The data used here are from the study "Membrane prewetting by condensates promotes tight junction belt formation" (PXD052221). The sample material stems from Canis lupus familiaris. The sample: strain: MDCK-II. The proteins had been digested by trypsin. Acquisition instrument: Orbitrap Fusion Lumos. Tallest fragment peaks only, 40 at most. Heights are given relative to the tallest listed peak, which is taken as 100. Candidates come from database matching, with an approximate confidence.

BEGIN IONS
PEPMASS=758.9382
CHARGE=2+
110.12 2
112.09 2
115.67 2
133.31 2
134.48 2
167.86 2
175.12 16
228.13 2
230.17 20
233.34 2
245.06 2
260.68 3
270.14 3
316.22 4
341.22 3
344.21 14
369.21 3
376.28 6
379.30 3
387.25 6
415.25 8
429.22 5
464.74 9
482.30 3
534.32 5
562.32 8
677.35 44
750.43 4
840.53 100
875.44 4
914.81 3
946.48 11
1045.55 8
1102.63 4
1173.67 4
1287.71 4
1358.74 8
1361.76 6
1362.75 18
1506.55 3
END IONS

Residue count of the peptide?
A total of 12 residues.

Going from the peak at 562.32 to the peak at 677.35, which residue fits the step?
Between the peaks lies a gap of 115.03, matching aspartate (D), for which the residue mass is 115.03.

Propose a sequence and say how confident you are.
1) (tmt)-NAFDPTAVLLAR - almost certain

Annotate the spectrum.
immonium R-NH3 (112.09); y1 (175.12); whole tag (230.17); internal PTA (270.14); a1 (316.22); b1 (344.21); internal PTAV (369.21); a2 (387.25); b2 (415.25); internal PTAVL (482.30); a3 (534.32); b3 (562.32); b4 (677.35); p-NH3^2+ (750.43); y8 (840.53); b6 (875.44); b7 (946.48); b8 (1045.55); y10 (1102.63); y11 (1173.67)